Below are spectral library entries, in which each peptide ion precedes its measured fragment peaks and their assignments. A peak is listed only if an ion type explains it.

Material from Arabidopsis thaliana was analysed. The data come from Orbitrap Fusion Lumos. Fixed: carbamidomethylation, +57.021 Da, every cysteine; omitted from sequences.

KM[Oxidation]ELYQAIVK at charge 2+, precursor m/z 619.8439
129.103 : 100 y1-H2O
130.087 : 20 y1-NH3
136.075 : 14 imm. Y
147.113 : 42 y1
212.139 : 12 b2-CH4SO
246.181 : 28 y2
430.303 : 7 y4
587.846 : 36 precursor-CH4SO++
721.424 : 8 y6
816.416 : 7 b7-CH4SO
834.509 : 8 y7
880.421 : 24 b7
929.505 : 8 b8-CH4SO
963.555 : 19 y8
993.502 : 13 b8
1046.587 : 9 y9-CH4SO
1092.578 : 7 b9
1110.585 : 13 y9
1111.591 : 14 y9 13C
Reliability: high

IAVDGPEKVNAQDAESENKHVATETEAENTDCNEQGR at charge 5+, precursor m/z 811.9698
133.043 : 8 imm. C(cam)
157.134 : 46 a2
175.119 : 12 y1
185.129 : 100 b2
201.087 : 11 int. AE
216.098 : 10 int. NT
231.098 : 8 int. TE
232.141 : 44 y2
244.093 : 8 int. QD
284.197 : 18 b3
286.140 : 10 int. AVD
360.199 : 34 y3
382.162 : 10 y6++
399.225 : 18 b4
471.231 : 8 y4-H2O
489.242 : 32 y4
490.199 : 10 y8++
538.214 : 16 y9-H2O++
603.285 : 54 y5
638.747 : 8 y11-NH3++
669.343 : 8 b13++
746.287 : 10 y6-NH3
763.314 : 80 y6
861.320 : 7 y7-NH3
878.341 : 93 y7
878.759 : 9 b25+++
909.509 : 8 b9
921.775 : 19 b26+++
945.457 : 20 b27+++
979.386 : 37 y8
988.470 : 18 b28+++
1026.487 : 14 b29+++
1075.419 : 14 y9-H2O
1076.411 : 24 y9-NH3
1093.427 : 29 y9
1098.520 : 7 b31+++
1116.550 : 9 b21++
1205.447 : 14 y10-NH3
Reliability: high